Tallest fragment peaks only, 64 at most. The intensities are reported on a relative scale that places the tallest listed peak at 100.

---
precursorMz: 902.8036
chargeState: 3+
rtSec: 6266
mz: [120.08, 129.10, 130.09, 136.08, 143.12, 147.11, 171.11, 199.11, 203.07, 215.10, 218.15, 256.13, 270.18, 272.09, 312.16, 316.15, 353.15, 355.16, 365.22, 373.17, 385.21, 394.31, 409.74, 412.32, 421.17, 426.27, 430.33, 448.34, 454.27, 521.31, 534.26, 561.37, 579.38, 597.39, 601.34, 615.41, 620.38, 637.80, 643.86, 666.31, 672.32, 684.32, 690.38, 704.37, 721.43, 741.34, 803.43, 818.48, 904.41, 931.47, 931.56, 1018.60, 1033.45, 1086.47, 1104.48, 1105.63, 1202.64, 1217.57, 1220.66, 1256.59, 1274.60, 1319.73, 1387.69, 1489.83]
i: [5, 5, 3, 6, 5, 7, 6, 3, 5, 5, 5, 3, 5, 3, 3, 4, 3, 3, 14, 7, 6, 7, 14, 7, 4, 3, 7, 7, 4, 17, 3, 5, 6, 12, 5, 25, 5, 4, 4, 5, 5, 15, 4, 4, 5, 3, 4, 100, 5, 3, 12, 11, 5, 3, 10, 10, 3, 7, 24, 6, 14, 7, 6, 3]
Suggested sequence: SDLGPDVGYEAIGLVDSSLPTVGVFAK
Est. probability: 99%
Alternative assignments: none in contention
PTMs: none
Calculated monoisotopic mass: 2705.3800 Da
Explained intensity: 77%
Bonds covered: 22 of 26
Residues the ladder does not order: S1-D2, P5-V7, G23-V24
Peak identities: 147.11 = y1, 218.15 = y2, 365.22 = y3, 521.31 = y5, 620.38 = y6, 721.43 = y7, 818.48 = y8, 409.74 = y8++, 931.56 = y9, 1018.60 = y10, 1105.63 = y11, 1220.66 = y12, 1319.73 = y13, 1489.83 = y15, 203.07 = b2, 316.15 = b3, 373.17 = b4, 684.32 = b7, 741.34 = b8, 904.41 = b9, 1033.45 = b10, 1104.48 = b11, 1217.57 = b12, 1274.60 = b13, 1387.69 = b14, 129.10 = y1-H2O, 130.09 = y1-NH3, 1202.64 = y12-H2O, 355.16 = b4-H2O, 666.31 = b7-H2O, 1086.47 = b11-H2O, 1256.59 = b13-H2O, 143.12 = LG-CO internal, 171.11 = LG internal, 199.11 = PT internal, 215.10 = DV internal, 270.18 = GLV internal, 312.16 = PDV internal, 385.21 = GLVD internal, 421.17 = GYEA internal, 454.27 = PTVGV internal, 601.34 = PTVGVF internal, 120.08 = imm(F), 136.08 = imm(Y)

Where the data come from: The sample was obtained from Homo sapiens. Experimental condition: material: kidney tissue; method: LC-MS/MS, Q Exactive HF. Fragmentation used: HCD.